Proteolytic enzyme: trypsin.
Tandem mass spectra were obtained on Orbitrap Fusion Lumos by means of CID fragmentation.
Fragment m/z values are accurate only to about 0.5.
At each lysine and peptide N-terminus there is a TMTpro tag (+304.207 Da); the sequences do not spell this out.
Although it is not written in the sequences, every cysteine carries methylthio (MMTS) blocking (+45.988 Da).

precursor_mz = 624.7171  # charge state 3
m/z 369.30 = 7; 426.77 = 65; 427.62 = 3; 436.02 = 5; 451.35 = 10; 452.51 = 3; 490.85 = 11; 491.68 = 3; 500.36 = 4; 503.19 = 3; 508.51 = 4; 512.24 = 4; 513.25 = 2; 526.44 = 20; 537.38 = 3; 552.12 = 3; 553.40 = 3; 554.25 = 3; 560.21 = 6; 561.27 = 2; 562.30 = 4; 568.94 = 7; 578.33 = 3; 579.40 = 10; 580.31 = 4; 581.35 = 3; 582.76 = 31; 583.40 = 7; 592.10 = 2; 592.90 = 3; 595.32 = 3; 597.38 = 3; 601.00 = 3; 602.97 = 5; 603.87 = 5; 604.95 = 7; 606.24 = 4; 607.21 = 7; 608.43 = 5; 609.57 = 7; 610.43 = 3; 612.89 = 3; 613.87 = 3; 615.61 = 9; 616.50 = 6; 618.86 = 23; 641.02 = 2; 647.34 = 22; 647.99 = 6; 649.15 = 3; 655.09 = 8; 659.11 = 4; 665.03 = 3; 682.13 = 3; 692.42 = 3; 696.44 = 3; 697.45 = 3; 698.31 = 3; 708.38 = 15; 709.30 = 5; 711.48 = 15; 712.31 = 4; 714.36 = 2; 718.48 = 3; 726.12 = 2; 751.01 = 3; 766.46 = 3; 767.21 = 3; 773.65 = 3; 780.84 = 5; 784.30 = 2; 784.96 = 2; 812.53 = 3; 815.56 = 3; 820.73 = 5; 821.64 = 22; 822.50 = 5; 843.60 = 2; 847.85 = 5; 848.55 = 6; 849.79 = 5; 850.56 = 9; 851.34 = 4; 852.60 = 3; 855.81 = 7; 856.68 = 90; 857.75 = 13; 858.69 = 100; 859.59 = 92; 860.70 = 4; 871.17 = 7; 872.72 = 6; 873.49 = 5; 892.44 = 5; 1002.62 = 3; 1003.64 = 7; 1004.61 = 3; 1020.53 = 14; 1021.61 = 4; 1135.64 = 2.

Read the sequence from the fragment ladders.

Precursor m/z 624.7171, charge 3+, neutral mass 1871.129 Da.

The y series is read from the C-terminus and starts from water plus a proton (19.018):
y1 451.35: +432.33 = K(+304.21)
y2 579.40: +128.05 = Q
y3 708.38: +128.98 = E
y4 821.64: +113.26 = L/I
y6 1020.53: +198.89 = maybe A + Q; order not shown
y7 1135.64: +115.11 = D
Final y -> MH+: 736.50 = K(+304.21) with the terminal +304.21

Sequence with mass gaps: KD<gap 198.89>LEQK. I and L are not distinguished.

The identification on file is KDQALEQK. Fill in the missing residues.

The gap of 198.89 is QA, calculated 199.096.
Whole peptide: calculated 1871.130 Da, measured 1871.129.

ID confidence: 0.99
Ion assignments: 426.77 b2++, 582.76 b5++, 618.86 precursor-H2O+++, 647.34 b6++, 821.64 y4+, 526.44 b4++, 708.38 y3+, 711.48 b7++, 1020.53 y6+, 490.85 b3++, 579.40 y2+, 451.35 y1+, 822.50 y4+ M+1, 709.30 y3+ M+1, 1021.61 y6+ M+1, 580.31 y2+ M+1, 452.51 y1+ M+1, 852.60 b2+, 1135.64 y7+